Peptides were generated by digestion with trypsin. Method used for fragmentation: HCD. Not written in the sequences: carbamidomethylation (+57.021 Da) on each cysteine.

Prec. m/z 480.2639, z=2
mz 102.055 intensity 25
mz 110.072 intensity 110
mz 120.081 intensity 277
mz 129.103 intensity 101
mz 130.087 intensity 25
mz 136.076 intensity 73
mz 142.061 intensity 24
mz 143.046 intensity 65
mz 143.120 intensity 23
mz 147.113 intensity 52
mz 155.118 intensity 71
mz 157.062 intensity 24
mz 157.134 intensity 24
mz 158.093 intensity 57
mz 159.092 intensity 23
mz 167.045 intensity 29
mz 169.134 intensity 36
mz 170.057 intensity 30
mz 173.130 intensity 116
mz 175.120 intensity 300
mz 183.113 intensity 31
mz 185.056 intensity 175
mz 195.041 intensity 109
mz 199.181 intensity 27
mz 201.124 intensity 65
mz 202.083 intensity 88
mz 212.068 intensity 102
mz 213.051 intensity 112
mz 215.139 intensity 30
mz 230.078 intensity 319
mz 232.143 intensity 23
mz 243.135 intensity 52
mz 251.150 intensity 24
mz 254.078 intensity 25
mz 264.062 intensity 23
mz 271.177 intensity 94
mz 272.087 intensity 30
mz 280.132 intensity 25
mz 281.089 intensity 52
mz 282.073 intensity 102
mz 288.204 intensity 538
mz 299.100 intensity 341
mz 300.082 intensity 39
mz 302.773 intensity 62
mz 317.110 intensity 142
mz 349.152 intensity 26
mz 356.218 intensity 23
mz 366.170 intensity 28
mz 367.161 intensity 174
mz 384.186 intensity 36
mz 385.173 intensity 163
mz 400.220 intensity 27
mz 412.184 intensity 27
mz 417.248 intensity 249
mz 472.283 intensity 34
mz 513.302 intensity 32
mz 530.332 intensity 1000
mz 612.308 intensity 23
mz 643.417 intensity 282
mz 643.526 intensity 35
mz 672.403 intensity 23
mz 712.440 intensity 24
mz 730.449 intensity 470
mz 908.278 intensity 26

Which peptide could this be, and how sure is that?
DNSILEIR, 0.99

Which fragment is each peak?
102.055 Imm-E
158.093 y1-NH3
173.130 SI-CO internal
175.120 y1
183.113 SI-H2O internal
201.124 SI internal
202.083 a2
212.068 b2-H2O
213.051 b2-NH3
215.139 LE-CO internal
230.078 b2
243.135 LE internal
271.177 y2-NH3
288.204 y2
299.100 b3-H2O
300.082 b3-NH3
317.110 b3
356.218 ILE internal
400.220 y3-NH3
412.184 b4-H2O
417.248 y3
513.302 y4-NH3
530.332 y4
643.417 y5
712.440 y6-H2O
730.449 y6

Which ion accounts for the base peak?
The peak at m/z 530.332 belongs to y4, i.e. the last 4 residues (LEIR), charge 1+.

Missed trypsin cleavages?
Missed cleavages: none.

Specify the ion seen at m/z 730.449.
m/z 730.449 corresponds to y6, i.e. the last 6 residues (SILEIR), charge 1+.